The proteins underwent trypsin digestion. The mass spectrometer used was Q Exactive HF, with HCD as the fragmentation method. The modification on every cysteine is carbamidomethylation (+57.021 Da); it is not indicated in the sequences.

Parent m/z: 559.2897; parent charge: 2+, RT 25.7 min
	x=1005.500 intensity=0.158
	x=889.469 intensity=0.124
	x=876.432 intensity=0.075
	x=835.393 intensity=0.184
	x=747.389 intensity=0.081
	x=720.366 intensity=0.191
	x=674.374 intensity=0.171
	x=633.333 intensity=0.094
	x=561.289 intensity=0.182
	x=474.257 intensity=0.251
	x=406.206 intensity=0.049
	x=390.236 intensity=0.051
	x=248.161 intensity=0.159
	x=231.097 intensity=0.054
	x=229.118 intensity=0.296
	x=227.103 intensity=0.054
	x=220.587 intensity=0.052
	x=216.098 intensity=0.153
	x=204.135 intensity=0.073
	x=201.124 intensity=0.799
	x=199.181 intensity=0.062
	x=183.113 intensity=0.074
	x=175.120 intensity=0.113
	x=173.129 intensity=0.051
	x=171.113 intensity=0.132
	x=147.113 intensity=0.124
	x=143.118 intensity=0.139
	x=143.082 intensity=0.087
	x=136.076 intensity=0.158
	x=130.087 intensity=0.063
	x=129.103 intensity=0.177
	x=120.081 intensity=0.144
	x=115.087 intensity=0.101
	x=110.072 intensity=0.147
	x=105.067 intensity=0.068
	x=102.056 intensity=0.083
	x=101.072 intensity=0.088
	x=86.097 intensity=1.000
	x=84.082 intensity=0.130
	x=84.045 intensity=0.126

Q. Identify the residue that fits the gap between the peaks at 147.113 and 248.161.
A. gap=101.048; residue=threonine (T); residue mass=101.048

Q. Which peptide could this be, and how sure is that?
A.
  DLSQLSPETK (confidence 99%)

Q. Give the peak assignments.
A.
- 86.10: imm L/I
- 201.12: a2
- 229.12: b2
- 474.26: y4
- 561.29: y5
- 129.10: y1-H2O
- 674.37: y6
- 248.16: y2
- 216.10: internal SQ
- 84.08: imm K-NH3
- 84.05: imm E-H2O
- 889.47: y8
- 147.11: y1
- 101.07: imm Q
- 102.06: imm E
- 130.09: y1-NH3
- 227.10: internal PE
- 231.10: internal ET